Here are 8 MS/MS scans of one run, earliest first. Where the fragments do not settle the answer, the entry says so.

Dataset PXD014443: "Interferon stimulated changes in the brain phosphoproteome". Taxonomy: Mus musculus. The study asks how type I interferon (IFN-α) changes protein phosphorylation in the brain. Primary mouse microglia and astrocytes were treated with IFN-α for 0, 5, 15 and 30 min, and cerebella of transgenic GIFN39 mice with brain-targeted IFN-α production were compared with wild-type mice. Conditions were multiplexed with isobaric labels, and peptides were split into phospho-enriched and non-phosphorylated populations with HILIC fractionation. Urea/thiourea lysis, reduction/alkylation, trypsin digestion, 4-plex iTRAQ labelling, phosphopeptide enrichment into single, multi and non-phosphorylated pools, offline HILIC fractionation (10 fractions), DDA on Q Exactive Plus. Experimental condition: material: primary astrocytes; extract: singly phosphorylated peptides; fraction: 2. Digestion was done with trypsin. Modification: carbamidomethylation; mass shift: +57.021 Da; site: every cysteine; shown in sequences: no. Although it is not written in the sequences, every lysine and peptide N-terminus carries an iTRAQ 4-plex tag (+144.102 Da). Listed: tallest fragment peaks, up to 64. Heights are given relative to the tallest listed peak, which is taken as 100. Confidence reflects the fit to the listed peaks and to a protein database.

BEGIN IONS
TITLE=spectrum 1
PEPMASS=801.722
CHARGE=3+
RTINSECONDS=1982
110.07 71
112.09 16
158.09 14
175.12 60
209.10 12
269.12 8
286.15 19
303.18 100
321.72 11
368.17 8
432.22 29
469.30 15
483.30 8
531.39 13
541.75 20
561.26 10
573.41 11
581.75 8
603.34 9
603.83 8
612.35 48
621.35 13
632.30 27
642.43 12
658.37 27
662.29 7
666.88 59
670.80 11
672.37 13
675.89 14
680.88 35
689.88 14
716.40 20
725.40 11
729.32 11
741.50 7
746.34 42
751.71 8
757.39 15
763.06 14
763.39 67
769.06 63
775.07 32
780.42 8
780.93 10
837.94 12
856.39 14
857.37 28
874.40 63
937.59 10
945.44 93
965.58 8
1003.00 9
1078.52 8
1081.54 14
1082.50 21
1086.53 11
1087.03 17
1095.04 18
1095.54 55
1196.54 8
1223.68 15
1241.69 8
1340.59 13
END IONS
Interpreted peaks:
- y1 +R, 175.12
- y2 +Q, 303.18
- y3 +E, 432.22
- y4 +E, 561.26
- y5 +A, 632.30
- y6 +N, 746.34
- y7 +Q, 874.40
- y8 +A, 945.44
- y9 +H, 1082.50
- y9++, 541.75
- y10 +N, 1196.54
- y12 +GS, 1340.59
- y12++, 670.80
- b2 +KR, 573.41
- y1-NH3, 158.09
- y2-NH3, 286.15
- y6-NH3, 729.32
- y7-H2O, 856.39
- y7-NH3, 857.37
- y12-NH3++, 662.29
- b3-H3PO4, 642.43
- b3-H3PO4++, 321.72
- b4-H3PO4, 741.50
- b6-H3PO4, 965.58
- b6-H3PO4++, 483.30
- b9-H3PO4, 1223.68
- b9-H3PO4++, 612.35
- b10-H3PO4++, 680.88
- b11-H3PO4++, 716.40
- b12-H3PO4++, 780.42
- precursor-H3PO4+++, 769.06
- int HA, 209.10
- immonium H, 110.07
- immonium R-NH3, 112.09
- b12-H3PO4++ isotope, 780.93
Assignment: KRS[Phospho]VSHGSNHAQNAEEQR (0.95)

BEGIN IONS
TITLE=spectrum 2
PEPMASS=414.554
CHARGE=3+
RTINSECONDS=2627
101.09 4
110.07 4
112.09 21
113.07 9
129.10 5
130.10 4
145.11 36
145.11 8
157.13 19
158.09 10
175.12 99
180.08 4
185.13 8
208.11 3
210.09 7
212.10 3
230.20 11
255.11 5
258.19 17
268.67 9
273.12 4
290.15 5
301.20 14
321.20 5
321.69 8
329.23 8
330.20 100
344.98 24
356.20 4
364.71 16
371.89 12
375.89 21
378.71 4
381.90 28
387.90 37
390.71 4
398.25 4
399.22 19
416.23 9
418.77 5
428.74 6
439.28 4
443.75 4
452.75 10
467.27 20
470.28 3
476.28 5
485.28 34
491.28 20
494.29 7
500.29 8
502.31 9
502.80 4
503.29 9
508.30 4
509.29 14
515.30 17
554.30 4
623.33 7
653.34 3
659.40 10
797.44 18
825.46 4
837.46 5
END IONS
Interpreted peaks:
- y1 +R, 175.12
- y2 +D, 290.15
- y4 +PK, 659.40
- y4++, 330.20
- b1 +L, 258.19
- b2 +A, 329.23
- y1-NH3, 158.09
- y2-NH3, 273.12
- y4-H2O++, 321.20
- y4-NH3++, 321.69
- y5-H3PO4++, 364.71
- y7-H3PO4++, 443.75
- b3-H2O, 398.25
- b4-H3PO4, 485.28
- a1, 230.20
- precursor-H3PO4+++, 381.90
- immonium R-NH3, 112.09
- whole tag, 145.11
Assignment: LASS[Phospho]PKDR (0.90) or LAS[Phospho]SPKDR (0.10)
Positional isomers that this scan does not fully resolve.

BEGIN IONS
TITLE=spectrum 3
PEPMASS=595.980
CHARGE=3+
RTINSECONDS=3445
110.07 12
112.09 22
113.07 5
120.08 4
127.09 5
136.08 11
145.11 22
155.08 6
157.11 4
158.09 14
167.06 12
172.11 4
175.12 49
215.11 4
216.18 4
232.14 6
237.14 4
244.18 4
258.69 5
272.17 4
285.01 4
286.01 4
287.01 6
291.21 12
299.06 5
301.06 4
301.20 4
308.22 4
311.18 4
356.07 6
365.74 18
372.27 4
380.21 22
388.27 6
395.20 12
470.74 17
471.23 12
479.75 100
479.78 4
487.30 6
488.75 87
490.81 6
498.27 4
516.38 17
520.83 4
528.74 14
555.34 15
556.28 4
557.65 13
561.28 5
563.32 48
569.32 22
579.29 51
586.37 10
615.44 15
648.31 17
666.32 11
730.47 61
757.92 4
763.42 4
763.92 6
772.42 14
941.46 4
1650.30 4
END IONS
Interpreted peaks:
- y1 +R, 175.12
- y2 +G, 232.14
- y3 +Y, 395.20
- y5 +PS, 579.29
- y9++, 528.74
- b1 +V, 244.18
- b2 +K, 516.38
- b2++, 258.69
- b3 +V, 615.44
- b3++, 308.22
- b4 +D, 730.47
- b4++, 365.74
- b7++ +GPR, 520.83
- y1-H2O, 157.11
- y1-NH3, 158.09
- y2-NH3, 215.11
- y5-H2O, 561.28
- y6-H3PO4, 648.31
- y9-H3PO4++, 479.75
- b8-H3PO4++, 555.34
- a1, 216.18
- precursor-H3PO4+++, 563.32
- int GP-CO, 127.09
- int GP, 155.08
- int GPR, 311.18
- int KV, 372.27
- int KVD, 487.30
- immonium R-NH3, 112.09
- immonium Y, 136.08
- whole tag, 145.11
Assignment: VKVDGPRS[Phospho]PSYGR (0.99)

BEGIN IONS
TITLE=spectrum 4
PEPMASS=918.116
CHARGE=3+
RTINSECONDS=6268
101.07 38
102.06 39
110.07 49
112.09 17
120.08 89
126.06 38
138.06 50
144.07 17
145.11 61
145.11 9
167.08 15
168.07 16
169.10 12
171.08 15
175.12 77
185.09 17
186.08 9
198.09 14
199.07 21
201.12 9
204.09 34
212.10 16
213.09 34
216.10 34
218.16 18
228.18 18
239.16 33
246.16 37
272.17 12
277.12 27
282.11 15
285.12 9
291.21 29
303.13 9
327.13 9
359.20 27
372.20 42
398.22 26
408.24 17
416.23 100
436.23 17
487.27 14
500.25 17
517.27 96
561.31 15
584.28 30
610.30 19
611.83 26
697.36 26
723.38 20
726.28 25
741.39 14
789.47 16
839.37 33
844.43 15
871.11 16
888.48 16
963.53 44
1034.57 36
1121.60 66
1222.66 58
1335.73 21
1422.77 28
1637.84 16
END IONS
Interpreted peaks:
- y1 +R, 175.12
- y5, 517.27
- y6 +K, 789.47
- y8 +SS, 963.53
- y9 +A, 1034.57
- y10 +S, 1121.60
- y10++, 561.31
- y11 +T, 1222.66
- y11++, 611.83
- y12 +L, 1335.73
- y13 +S, 1422.77
- y15 +SQ, 1637.84
- b1 +T, 246.16
- b5, 726.28
- b6 +L, 839.37
- y5-NH3, 500.25
- b3-H3PO4, 416.23
- b6-H3PO4, 741.39
- a1, 218.16
- int PS-H2O, 167.08
- int PS, 185.09
- int SQ-H2O, 198.09
- int SL, 201.12
- int PD, 213.09
- int SQ, 216.10
- int FE, 277.12
- int SQS-H2O, 285.12
- int SQS, 303.13
- immonium Q, 101.07
- immonium E, 102.06
- immonium R-NH3, 112.09
- immonium F, 120.08
- whole tag, 145.11
Assignment: TTS[Phospho]PDLFESQSLTSASSKPSSAR (0.70) or TT[Phospho]SPDLFESQSLTSASSKPSSAR (0.20) or T[Phospho]TSPDLFESQSLTSASSKPSSAR (0.10)
Positional isomers that this scan does not fully resolve.

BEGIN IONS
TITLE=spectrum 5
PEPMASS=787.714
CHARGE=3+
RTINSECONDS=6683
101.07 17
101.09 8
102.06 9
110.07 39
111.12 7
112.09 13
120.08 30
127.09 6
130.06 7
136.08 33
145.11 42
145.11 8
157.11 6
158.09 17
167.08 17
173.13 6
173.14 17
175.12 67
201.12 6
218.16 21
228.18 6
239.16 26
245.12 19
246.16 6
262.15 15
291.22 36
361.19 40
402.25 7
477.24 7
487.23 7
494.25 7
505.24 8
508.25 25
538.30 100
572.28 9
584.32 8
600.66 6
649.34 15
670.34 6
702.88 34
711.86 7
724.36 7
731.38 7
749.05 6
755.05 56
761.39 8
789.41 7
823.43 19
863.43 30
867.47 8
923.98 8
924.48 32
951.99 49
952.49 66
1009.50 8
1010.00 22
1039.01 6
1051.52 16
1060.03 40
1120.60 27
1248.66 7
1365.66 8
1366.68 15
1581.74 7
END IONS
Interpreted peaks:
- y1 +R, 175.12
- y2 +S, 262.15
- y4 +YI, 538.30
- y6 +AD, 724.36
- y7 +V, 823.43
- y8 +T, 924.48
- y10 +PV, 1120.60
- y11 +Q, 1248.66
- y12++ +R, 702.88
- b1 +T, 246.16
- b2 +D, 361.19
- b4 +GS, 505.24
- y1-H2O, 157.11
- y1-NH3, 158.09
- y2-NH3, 245.12
- y18-H3PO4++, 951.99
- y19-H3PO4++, 1009.50
- b4-H2O, 487.23
- b9-H3PO4++, 508.25
- b10-H3PO4++, 572.28
- b12-H3PO4++, 670.34
- b16-H3PO4++, 863.43
- a1, 218.16
- a4, 477.24
- precursor-H3PO4+++, 755.05
- int SI-CO, 173.13
- int SI, 201.12
- immonium Q, 101.07
- immonium R-NH3, 112.09
- immonium Y, 136.08
- whole tag, 145.11
- y18-H3PO4++ isotope, 952.49
Assignment: TDGSIS[Phospho]GDRQPVTVADYISR (0.90) or TDGS[Phospho]ISGDRQPVTVADYISR (0.10)
Positional isomers that this scan does not fully resolve.

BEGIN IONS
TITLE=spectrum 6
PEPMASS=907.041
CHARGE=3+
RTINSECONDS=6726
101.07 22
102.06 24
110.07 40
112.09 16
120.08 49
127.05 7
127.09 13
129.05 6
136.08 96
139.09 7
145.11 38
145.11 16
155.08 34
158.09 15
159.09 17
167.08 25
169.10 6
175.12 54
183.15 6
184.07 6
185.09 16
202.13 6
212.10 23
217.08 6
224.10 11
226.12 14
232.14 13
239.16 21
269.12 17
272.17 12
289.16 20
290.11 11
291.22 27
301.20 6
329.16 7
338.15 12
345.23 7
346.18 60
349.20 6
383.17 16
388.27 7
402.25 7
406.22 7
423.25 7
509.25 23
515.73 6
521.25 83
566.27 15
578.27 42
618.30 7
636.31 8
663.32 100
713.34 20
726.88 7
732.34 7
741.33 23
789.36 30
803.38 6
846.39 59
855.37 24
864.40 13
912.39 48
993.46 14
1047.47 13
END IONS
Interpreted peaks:
- y1 +R, 175.12
- y2 +G, 232.14
- y3 +G, 289.16
- y4 +G, 346.18
- y5 +Y, 509.25
- y6 +G, 566.27
- y7 +P, 663.32
- b1 +G, 202.13
- b2 +F, 349.20
- b3 +G, 406.22
- b4 +D, 521.25
- b5 +G, 578.27
- b6 +Y, 741.33
- b7 +N, 855.37
- b8 +G, 912.39
- y1-NH3, 158.09
- y4-NH3, 329.16
- y8-H3PO4, 732.34
- y9-H3PO4, 789.36
- y10-H3PO4, 846.39
- y11-H3PO4, 993.46
- a6, 713.34
- int GP-CO, 127.09
- int GP, 155.08
- int GGP, 212.10
- int GGGP, 269.12
- int PGGGN, 383.17
- immonium R-NH3, 112.09
- immonium F, 120.08
- immonium Y, 136.08
- whole tag, 145.11
Assignment: GFGDGYNGYGGGPGGGNFGGS[Phospho]PGYGGGR (0.99)

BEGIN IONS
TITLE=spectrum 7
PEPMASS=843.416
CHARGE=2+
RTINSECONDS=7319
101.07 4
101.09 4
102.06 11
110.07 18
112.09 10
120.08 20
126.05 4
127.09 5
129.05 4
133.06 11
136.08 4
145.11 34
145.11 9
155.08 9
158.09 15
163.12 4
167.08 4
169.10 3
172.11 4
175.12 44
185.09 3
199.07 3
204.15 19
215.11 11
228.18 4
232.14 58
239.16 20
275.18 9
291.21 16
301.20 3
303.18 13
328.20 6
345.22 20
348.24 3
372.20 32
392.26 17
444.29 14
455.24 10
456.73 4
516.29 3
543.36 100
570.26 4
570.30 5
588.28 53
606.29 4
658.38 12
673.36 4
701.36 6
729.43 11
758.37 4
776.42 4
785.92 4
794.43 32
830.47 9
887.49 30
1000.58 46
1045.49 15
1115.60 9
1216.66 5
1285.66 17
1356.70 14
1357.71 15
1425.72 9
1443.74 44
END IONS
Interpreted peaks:
- y1 +R, 175.12
- y3 +LG, 345.22
- y4 +V, 444.29
- y5 +V, 543.36
- y6 +D, 658.38
- y7 +A, 729.43
- y8 +T, 830.47
- y9 +G, 887.49
- y10 +L, 1000.58
- y11 +D, 1115.60
- y12 +T, 1216.66
- b1 +S, 232.14
- b2 +A, 303.18
- y1-NH3, 158.09
- y2-NH3, 215.11
- y3-NH3, 328.20
- y13-H3PO4, 1285.66
- b3-H3PO4, 372.20
- b5-H3PO4, 588.28
- b6-H3PO4, 701.36
- b7-H3PO4, 758.37
- b10-H3PO4, 1045.49
- b13-H3PO4, 1356.70
- a1, 204.15
- a2, 275.18
- precursor-H3PO4++, 794.43
- immonium R-NH3, 112.09
- whole tag, 145.11
Assignment: SAS[Phospho]TDLGTADVVLGR (0.98)

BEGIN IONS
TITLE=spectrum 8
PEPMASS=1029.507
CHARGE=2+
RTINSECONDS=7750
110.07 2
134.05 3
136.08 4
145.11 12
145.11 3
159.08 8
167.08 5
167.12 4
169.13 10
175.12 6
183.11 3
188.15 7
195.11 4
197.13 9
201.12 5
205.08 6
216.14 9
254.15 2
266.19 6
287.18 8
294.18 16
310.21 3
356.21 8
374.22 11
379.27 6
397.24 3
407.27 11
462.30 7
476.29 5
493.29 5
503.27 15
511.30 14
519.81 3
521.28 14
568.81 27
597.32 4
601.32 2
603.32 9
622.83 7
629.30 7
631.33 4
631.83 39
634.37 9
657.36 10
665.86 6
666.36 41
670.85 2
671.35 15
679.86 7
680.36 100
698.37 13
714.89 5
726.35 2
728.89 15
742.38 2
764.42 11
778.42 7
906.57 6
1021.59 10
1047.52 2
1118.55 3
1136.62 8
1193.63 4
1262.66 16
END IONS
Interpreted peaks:
- y1 +D, 134.05
- y2 +A, 205.08
- y6, 601.32
- y7 +P, 698.37
- b1 +A, 216.14
- b2 +A, 287.18
- b3 +S, 374.22
- b4 +F, 521.28
- b5 +L, 634.37
- b6 +K, 906.57
- b7 +D, 1021.59
- b8 +D, 1136.62
- b8++, 568.81
- b9 +G, 1193.63
- b9++, 597.32
- y7-H2O, 680.36
- b3-H2O, 356.21
- b4-H2O, 503.27
- b10-H3PO4, 1262.66
- b10-H3PO4++, 631.83
- b12-H3PO4++, 728.89
- b13-H3PO4++, 778.42
- a1, 188.15
- a4, 493.29
- int AS, 159.08
- int PP-CO, 167.12
- int PV-CO, 169.13
- int LS-H2O, 183.11
- int PP, 195.11
- int PV, 197.13
- int LS, 201.12
- int PPV, 294.18
- int PVL, 310.21
- int PVLS, 397.24
- int PPVL, 407.27
- whole tag, 145.11
Assignment: AASFLKDDGS[Phospho]PPVLSAD (0.99)